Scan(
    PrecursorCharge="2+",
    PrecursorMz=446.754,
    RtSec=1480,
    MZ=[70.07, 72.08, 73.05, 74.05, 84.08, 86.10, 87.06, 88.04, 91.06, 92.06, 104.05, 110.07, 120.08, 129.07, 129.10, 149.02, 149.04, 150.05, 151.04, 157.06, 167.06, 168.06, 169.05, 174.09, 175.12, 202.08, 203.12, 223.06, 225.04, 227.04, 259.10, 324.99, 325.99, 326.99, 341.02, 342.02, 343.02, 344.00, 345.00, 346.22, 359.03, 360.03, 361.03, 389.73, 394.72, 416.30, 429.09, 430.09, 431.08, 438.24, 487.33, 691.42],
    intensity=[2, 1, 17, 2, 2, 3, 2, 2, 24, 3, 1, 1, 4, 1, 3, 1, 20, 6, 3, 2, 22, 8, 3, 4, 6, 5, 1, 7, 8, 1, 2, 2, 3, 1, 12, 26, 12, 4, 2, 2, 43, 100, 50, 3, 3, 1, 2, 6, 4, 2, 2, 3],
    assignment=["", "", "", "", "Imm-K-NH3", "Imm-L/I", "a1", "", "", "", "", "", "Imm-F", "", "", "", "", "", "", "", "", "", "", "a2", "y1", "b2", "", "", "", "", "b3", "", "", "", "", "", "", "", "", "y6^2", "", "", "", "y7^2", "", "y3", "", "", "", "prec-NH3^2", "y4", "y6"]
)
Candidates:
1) NSGFALKR	very likely, 90%
Modified residues: none | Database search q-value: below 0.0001 | Protein match: Corepressor interacting with RBPJ 1 (Cir1, Q9DA19) | Protein's organism: Mus musculus | Measured neutral mass: 891.493 Da | Residues whose order the peaks leave open: L6-K7

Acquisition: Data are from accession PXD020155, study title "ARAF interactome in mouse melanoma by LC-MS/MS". Taxon: Mus musculus. Conditions of this sample: strain: NRAS-mutated mouse melanoma cells; material: cultured melanoma cells; medium: HAM F-12 with 10% fetal bovine serum; extract: anti-ARAF immunoprecipitation, on-bead tryptic digest. The proteins underwent trypsin digestion. These are HCD spectra acquired on Q Exactive HF-X.